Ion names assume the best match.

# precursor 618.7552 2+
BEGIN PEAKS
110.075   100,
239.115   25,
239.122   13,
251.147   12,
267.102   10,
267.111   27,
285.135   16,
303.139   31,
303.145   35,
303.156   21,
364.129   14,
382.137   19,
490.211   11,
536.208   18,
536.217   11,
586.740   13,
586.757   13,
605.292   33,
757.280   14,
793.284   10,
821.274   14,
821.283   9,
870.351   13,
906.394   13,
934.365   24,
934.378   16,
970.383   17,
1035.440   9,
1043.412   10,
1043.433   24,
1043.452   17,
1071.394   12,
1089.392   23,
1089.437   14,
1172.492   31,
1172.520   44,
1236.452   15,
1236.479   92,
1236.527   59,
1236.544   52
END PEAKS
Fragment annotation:
a1	110.075
a2	239.115
b2	267.111
y2-H2O	285.135
y2	303.145
b3-H2O	364.129
b3	382.137
b8 2+	536.217
prec-CH4SO 2+	586.757
b6-CH4SO	757.280
a6	793.284
b6	821.274
y7-CH4SO	906.394
b7	934.365
y7	970.383
y8-CH4SO	1035.440
a8	1043.433
b8	1071.394
Leading candidate: HEDYM(ox)ELHF - secure
Mods: oxidation on M5
Elemental formula: C55H73N13O18S
Calculated monoisotopic mass: 1235.4917 Da
Precursor error: +3.3 ppm
Bonds covered: 5 of 8
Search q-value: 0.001
Protein: THO complex subunit 5 (THOC5, Q13769)
Neutral mass: 1235.496 Da
Residues the ladder does not order: H1-E2, Y4-E6

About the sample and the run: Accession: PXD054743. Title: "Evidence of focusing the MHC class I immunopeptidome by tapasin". Organism(s): Homo sapiens. Sample conditions: strain: LCL 721.220; material: B-lymphoblast cell line; genotype: HLA-B*44:05 W147A mutant with tapasin; extract: MHC class I immunoaffinity purified peptides, acid eluted; fraction: 4. Note that the peptides were measured with no protease digestion. The mass spectrometer used for acquisition was TripleTOF 5600.